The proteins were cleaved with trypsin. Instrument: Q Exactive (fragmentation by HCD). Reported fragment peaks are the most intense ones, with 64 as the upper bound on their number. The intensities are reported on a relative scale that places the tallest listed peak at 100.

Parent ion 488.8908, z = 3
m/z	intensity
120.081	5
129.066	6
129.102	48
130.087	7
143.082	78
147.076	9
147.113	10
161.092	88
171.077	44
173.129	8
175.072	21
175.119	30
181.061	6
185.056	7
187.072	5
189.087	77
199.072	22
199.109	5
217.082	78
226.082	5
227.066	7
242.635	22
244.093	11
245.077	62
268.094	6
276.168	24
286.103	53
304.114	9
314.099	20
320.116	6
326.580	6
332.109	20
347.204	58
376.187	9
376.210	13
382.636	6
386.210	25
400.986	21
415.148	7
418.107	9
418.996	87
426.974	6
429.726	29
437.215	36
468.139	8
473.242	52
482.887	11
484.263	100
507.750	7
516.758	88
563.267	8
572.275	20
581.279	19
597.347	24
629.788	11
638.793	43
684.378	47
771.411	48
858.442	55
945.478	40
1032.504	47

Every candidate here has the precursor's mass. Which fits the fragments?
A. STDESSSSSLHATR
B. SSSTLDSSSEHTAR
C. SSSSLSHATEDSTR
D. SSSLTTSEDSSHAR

A, which is STDESSSSSLHATR. Matching b and y ions: 19 for A, 5 for B, 3 for C and 2 for D.

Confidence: 99%
What each peak is:
ion	m/z
int(SS-CO)	147.076
a(2)	161.092
b(2)-H2O	171.077
int(SS)	175.072
y(1)	175.119
b(2)	189.087
int(TD-H2O)	199.072
int(TD)	217.082
int(DE-H2O)	227.066
y(4)++	242.635
int(DE)	245.077
y(2)	276.168
b(3)-H2O	286.103
b(3)	304.114
int(DES-H2O)	314.099
int(DES)	332.109
y(3)	347.204
y(7)++	386.210
b(4)-H2O	415.148
y(8)++	429.726
y(9)++	473.242
precursor-H2O+++	482.887
y(4)	484.263
y(10)-H2O++	507.750
y(10)++	516.758
y(11)-H2O++	572.275
y(11)++	581.279
y(5)	597.347
y(12)-H2O++	629.788
y(12)++	638.793
y(6)	684.378
y(7)	771.411
y(8)	858.442
y(9)	945.478
y(10)	1032.504